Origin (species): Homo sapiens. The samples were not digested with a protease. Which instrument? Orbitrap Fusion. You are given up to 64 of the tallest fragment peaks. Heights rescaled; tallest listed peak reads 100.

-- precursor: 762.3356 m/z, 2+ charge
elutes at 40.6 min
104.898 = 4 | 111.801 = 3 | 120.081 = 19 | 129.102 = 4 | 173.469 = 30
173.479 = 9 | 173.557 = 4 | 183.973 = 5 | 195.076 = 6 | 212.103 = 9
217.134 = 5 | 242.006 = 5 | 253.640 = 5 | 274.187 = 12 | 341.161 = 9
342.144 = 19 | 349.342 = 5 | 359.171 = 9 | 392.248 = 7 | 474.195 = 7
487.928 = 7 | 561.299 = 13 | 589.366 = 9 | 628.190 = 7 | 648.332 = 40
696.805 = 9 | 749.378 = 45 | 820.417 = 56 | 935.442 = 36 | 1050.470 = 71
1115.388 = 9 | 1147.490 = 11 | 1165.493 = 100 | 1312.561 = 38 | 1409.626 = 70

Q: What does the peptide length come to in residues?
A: The peptide has 14 residues.

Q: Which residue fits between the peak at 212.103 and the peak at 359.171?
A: The separation is 147.068, consistent with phenylalanine (F) at residue mass 147.068.

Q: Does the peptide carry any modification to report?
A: No, there is none to report.

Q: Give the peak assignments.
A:
120.081 → immonium F
195.076 → b2-17
212.103 → b2
274.187 → y2
341.161 → b3-18
342.144 → b3-17
359.171 → b3
474.195 → b4
561.299 → y5
648.332 → y6
696.805 → y13-17^2+
749.378 → y7
820.417 → y8
935.442 → y9
1050.470 → y10
1147.490 → y11-18
1165.493 → y11
1312.561 → y12
1409.626 → y13

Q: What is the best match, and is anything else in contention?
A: NPFDDDATSGTEVR
Posterior probability: 0.99